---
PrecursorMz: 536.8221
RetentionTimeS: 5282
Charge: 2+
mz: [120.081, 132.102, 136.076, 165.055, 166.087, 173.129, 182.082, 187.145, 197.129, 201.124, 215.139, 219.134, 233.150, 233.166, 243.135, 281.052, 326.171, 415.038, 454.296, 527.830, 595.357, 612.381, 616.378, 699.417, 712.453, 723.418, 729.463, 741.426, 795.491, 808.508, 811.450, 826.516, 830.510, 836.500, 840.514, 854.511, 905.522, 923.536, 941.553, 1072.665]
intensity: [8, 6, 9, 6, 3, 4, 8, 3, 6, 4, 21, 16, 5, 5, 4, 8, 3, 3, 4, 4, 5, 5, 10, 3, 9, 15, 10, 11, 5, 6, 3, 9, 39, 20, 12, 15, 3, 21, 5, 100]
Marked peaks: y1 (132.102), y2-H2O (201.124), a2 (215.139), y2 (219.134), b2 (243.135), b3-H2O (326.171), b5-H2O (595.357), y5 (616.378), b6-H2O (723.418), y6 (729.463), b6 (741.426), a7 (826.516), y7 (830.510), b7-H2O (836.500), b7 (854.511), b8-H2O (923.536)
Peptide: ELTIRQISL
Reliability: 0.99
Alternative assignments: none close
Molecular formula: C47H85N13O15
Backbone bonds with an ion: 6 of 8
Source protein: Proline-rich protein 5-like (PRR5L, Q6MZQ0)
Position in protein: 151-159
Neutral mass: 1071.630 Da
Stretches of unproven order: E1-L2, R5-Q6

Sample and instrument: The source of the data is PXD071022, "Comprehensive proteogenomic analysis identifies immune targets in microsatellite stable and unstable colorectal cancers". Source organism: Homo sapiens. Sample conditions: material: primary tumor tissue (colon); clinical group: colorectal adenocarcinoma; extract: HLA class I peptides (W6/32 immunoprecipitation). No enzymatic digestion preceded the measurement of these peptides. Analysis was carried out on Orbitrap Ascend.